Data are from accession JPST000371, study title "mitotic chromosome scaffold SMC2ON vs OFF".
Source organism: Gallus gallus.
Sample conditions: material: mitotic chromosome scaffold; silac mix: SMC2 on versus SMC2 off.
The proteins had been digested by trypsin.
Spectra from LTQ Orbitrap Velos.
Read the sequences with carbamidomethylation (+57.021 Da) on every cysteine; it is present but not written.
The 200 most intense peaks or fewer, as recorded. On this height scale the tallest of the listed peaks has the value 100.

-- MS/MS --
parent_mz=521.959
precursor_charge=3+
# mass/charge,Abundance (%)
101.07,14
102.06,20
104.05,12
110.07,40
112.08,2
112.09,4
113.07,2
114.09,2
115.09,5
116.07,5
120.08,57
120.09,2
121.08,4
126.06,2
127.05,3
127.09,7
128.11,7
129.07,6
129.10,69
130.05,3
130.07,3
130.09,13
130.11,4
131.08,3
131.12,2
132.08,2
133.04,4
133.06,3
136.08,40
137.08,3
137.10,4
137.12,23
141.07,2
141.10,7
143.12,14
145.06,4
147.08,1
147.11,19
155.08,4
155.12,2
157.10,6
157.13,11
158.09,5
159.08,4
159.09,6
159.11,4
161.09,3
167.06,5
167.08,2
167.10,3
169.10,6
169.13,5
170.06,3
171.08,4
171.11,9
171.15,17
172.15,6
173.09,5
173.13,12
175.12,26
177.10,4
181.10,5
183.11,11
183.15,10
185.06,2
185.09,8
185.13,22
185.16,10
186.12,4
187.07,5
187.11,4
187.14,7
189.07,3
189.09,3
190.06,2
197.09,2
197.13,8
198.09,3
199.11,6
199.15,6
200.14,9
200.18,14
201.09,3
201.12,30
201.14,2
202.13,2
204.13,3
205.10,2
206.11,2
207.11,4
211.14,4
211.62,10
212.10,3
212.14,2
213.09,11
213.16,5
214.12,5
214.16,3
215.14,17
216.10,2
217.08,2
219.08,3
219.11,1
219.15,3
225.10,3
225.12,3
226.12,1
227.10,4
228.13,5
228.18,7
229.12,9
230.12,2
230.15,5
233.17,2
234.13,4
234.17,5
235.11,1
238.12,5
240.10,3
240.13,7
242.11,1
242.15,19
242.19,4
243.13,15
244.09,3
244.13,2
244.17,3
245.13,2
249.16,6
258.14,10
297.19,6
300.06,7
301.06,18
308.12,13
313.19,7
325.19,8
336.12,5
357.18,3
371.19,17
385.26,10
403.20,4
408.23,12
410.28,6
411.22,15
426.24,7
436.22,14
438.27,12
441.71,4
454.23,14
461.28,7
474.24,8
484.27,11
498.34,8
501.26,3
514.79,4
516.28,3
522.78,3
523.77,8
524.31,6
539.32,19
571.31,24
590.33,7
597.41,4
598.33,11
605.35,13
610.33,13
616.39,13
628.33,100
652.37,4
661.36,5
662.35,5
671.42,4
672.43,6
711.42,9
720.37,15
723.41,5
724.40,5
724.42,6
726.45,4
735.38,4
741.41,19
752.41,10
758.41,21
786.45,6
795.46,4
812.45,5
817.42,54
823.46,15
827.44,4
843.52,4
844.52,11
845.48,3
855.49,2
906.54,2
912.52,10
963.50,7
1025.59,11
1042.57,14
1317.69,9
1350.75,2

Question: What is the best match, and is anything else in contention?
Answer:
  VNK[Label:13C(6)15N(2)]PTGFALGSIEGR[Label:13C(6)15N(4)] [high]

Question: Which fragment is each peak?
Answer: 102.06: Imm-E, 120.08: Imm-F, 121.08: Imm-F M+1, 167.10: b3-NH3²⁺, 185.13: y1, 186.12: a2, 197.09: b2-NH3, 214.12: b2, 215.14: b4-H2O²⁺, 225.12: y2-NH3, 234.13: y4-NH3²⁺, 240.13: internal LGS-H2O, 242.15: y2, 258.14: internal LGS, 371.19: y3, 403.20: internal PTGF, 474.24: internal PTGFA, 484.27: y4, 516.28: p-NH3³⁺, 571.31: y5, 605.35: b6, 628.33: y6, 723.41: y7-H2O, 724.40: y7-NH3, 724.42: a7, 735.38: b7-NH3, 741.41: y7, 752.41: b7, 795.46: a8, 812.45: y8, 823.46: b8, 1350.75: y13

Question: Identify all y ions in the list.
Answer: y1, y2, y3, y4, y5, y6, y7, y8 and y13.

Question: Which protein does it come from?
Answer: Rae1 protein homolog (RAE1, A0A8V0YXB8), residues 286 to 300.

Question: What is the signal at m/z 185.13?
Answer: The ion at m/z 185.13 is y1, corresponding to the last residue (R), charge 1+.

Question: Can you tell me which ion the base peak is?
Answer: At m/z 628.33 the ion is y6, which denotes the last 6 residues (GSIEGR), charge 1+.